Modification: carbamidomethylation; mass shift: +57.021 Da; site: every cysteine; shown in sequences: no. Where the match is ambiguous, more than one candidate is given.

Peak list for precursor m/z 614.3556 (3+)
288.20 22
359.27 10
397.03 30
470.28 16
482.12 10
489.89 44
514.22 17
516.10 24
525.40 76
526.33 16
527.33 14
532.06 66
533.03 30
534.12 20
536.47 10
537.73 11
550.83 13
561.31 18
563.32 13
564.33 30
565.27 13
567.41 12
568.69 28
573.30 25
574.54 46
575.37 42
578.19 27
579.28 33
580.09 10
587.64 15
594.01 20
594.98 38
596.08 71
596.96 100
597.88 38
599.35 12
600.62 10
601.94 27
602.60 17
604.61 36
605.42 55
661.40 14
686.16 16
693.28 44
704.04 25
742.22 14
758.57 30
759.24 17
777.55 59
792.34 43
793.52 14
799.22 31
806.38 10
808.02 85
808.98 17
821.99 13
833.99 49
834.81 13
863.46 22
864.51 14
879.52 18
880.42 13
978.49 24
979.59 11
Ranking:
1. IIVSGGAPLAVAVEEFLR - very strong
Elemental formula: C85H141N21O24 | Calculated mass: 1840.0458 Da | Explained intensity: 35% | Bond coverage: 11 of 17 | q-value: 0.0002 | Precursor neutral mass: 1840.045 Da | Order not fixed by the main ion series: S4-G5, G6-A10
Peak identities: y2 = 288.20; b5 = 470.28; b11(2+) = 489.89; b12(2+) = 525.40; y4 = 564.33; y4 13C = 565.27; y5 = 693.28; b15(2+) = 704.04; y15(2+) = 758.57; b16(2+) = 777.55; y6 = 792.34; y6 13C = 793.52; y16(2+) = 808.02; b17(2+) = 833.99; y7 = 863.46; b10 = 879.52; b11 = 978.49; b11 13C = 979.59

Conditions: Proteolytic enzyme: trypsin. Note that fragmentation was by CID. The fragment scans are low resolution (about ±0.5 m/z).